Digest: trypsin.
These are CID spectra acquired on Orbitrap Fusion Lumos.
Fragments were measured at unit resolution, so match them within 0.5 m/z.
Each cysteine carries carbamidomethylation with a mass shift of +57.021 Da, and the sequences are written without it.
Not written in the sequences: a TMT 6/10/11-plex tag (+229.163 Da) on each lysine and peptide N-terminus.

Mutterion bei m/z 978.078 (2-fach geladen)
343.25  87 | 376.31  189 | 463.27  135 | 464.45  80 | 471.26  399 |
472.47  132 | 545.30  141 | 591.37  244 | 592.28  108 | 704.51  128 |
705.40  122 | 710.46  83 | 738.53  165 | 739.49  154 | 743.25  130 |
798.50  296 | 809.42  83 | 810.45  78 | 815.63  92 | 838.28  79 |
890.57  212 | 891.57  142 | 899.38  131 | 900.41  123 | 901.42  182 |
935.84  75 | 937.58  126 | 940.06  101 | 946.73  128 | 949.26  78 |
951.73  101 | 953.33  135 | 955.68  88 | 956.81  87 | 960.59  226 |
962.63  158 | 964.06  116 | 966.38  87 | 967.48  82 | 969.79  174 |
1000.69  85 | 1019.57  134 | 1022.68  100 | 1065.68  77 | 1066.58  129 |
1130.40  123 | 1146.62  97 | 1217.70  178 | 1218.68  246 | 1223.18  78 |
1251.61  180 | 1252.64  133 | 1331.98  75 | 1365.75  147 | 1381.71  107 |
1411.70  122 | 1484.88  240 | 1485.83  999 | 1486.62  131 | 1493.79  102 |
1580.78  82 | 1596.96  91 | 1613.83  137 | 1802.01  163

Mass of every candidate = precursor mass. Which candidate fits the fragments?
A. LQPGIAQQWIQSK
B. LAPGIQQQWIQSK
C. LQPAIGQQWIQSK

Candidate A. Match counts for b and y ions: 16 for A, 11 for B and 14 for C.

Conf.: secure, 99%
Fragment matches: {"b1": 343.25, "y1": 376.31, "y2": 463.27, "b2": 471.26, "y3": 591.37, "y3 isotope": 592.28, "y4": 704.51, "a5": 710.46, "b5": 738.53, "b6": 809.42, "y5": 890.57, "y5 isotope": 891.57, "b7": 937.58, "b8": 1065.68, "y7": 1146.62, "y8": 1217.70, "b9": 1251.61, "b9 isotope": 1252.64, "y11": 1484.88}